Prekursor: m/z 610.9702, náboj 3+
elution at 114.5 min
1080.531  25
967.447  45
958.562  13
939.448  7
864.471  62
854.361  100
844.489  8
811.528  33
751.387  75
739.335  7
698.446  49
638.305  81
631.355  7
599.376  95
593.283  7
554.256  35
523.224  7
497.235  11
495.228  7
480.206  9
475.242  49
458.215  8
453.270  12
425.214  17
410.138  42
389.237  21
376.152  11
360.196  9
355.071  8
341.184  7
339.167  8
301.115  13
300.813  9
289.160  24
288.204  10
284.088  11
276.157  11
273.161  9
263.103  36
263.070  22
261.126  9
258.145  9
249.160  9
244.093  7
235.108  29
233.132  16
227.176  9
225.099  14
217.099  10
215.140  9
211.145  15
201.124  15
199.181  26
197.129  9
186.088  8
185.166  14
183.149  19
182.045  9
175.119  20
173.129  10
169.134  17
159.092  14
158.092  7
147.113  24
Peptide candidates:
1. HSSLEGQDIILYWGGR (confidence 90%)
PTMs: none
Chemical formula: C82H123N23O25
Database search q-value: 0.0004
Peak labels:
1080.531  25 (b10)
967.447  45 (b9)
958.562  13 (none)
939.448  7 (a9)
864.471  62 (y7)
854.361  100 (b8)
844.489  8 (none)
811.528  33 (none)
751.387  75 (y6)
739.335  7 (b7)
698.446  49 (none)
638.305  81 (y5)
631.355  7 (none)
599.376  95 (none)
593.283  7 (none)
554.256  35 (b5)
523.224  7 (none)
497.235  11 (none)
495.228  7 (none)
480.206  9 (none)
475.242  49 (y4)
458.215  8 (y4-NH3)
453.270  12 (none)
425.214  17 (b4)
410.138  42 (none)
389.237  21 (none)
376.152  11 (none)
360.196  9 (none)
355.071  8 (none)
341.184  7 (none)
339.167  8 (none)
301.115  13 (int(GQD))
300.813  9 (none)
289.160  24 (y3)
288.204  10 (none)
284.088  11 (none)
276.157  11 (none)
273.161  9 (none)
263.103  36 (none)
263.070  22 (none)
261.126  9 (none)
258.145  9 (none)
249.160  9 (none)
244.093  7 (int(QD))
235.108  29 (none)
233.132  16 (none)
227.176  9 (int(II))
225.099  14 (b2)
217.099  10 (none)
215.140  9 (none)
211.145  15 (none)
201.124  15 (int(SL))
199.181  26 (int(II-CO))
197.129  9 (none)
186.088  8 (int(GQ))
185.166  14 (none)
183.149  19 (none)
182.045  9 (none)
175.119  20 (y1)
173.129  10 (int(SL-CO))
169.134  17 (none)
159.092  14 (immonium W)
158.092  7 (y1-NH3)
147.113  24 (none)

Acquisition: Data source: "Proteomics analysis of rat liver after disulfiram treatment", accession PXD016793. The sample analysed here came from Rattus norvegicus. Conditions of this sample: strain: Sprague-Dawley; material: liver; treatment: none (standard diet alone); dose: 0 mg/kg body weight; medium: standard diet; time: 12 weeks. Enzyme used for proteolysis: trypsin. Note that the data were acquired on Q Exactive with HCD fragmentation.